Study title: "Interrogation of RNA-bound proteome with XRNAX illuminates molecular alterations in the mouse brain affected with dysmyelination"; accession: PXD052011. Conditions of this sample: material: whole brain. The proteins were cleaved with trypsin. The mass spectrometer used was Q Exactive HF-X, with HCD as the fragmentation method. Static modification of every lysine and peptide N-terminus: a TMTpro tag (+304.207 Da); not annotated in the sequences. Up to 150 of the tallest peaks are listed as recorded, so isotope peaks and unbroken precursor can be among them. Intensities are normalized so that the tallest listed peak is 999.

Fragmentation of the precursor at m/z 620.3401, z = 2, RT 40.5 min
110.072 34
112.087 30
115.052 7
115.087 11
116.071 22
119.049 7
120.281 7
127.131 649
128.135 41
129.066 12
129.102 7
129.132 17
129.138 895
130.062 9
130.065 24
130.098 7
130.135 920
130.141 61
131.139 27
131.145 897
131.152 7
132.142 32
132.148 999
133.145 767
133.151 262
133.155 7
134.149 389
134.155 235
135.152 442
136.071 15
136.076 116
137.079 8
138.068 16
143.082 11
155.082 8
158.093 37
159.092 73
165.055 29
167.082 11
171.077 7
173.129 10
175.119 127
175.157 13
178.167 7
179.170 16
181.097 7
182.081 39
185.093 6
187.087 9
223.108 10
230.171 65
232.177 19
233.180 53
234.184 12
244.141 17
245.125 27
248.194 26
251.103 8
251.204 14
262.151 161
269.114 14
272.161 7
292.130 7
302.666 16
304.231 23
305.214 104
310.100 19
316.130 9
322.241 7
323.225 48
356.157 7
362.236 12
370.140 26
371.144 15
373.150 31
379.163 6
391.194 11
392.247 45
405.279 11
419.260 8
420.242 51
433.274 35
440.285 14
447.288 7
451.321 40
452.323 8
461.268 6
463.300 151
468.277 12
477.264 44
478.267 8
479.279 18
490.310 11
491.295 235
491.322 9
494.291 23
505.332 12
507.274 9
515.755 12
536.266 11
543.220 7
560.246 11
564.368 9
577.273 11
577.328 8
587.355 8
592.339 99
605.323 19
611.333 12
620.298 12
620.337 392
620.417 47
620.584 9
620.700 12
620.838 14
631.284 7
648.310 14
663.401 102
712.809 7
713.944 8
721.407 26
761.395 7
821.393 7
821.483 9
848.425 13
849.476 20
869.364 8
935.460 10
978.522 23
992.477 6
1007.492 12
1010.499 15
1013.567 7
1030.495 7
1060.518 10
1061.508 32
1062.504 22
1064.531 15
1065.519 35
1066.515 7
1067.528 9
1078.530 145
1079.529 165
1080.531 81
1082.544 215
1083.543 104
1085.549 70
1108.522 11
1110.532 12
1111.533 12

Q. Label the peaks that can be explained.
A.
y1: 175.12
y2: 262.15
y3: 391.19
y4: 577.27
y5: 648.31
y6: 761.40
y7: 848.43
b1: 392.25
b2: 479.28
b4: 663.40
b5: 849.48
b6: 978.52
y1-NH3: 158.09
y2-H2O: 244.14
y2-NH3: 245.13
y4-NH3: 560.25
y5-NH3: 631.28
b2-H2O: 461.27
a3: 564.37
a5: 821.48
prec-H2O^2+: 611.33
prec^2+: 620.34
SLA internal: 272.16
imm R-NH3: 112.09
imm W: 159.09
intact tag: 305.21
reporter ion: 127.13
reporter ion: 128.14
reporter ion: 129.13
reporter ion: 129.14
reporter ion: 130.14
reporter ion: 130.14
reporter ion: 131.14
reporter ion: 131.15
reporter ion: 132.14
reporter ion: 132.15
reporter ion: 133.15
reporter ion: 133.15
reporter ion: 133.16
reporter ion: 134.15
reporter ion: 134.16
reporter ion: 135.15

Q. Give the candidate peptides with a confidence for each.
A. SSLAWESR
Probability: 99%

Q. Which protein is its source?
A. Chondroitin sulfate proteoglycan 5 (Cspg5, Q71M36), residues 48 to 55.

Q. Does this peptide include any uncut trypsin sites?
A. Count: 0.

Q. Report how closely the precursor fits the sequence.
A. The calculated m/z equals 620.3363; accordingly, the error equals +6.2 ppm.